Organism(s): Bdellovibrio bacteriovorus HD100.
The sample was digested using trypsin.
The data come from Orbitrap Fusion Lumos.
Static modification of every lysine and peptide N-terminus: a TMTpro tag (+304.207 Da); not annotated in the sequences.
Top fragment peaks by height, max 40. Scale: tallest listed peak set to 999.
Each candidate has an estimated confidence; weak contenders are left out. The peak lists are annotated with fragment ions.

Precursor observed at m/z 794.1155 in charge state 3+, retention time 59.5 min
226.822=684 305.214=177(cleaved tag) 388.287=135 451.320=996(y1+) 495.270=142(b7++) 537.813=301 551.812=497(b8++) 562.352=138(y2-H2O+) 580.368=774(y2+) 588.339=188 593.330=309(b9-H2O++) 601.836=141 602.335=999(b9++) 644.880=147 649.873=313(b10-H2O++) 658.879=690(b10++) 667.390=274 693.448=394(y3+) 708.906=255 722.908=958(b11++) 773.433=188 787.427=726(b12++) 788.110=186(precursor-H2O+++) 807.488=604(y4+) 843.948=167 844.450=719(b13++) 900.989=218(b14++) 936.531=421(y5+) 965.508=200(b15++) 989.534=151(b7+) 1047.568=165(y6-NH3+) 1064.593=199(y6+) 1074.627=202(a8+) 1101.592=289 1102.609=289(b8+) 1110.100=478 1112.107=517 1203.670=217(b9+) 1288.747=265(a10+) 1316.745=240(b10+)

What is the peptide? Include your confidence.
1) DRPSGTAITLQENLEK | 99%

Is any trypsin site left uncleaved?
No.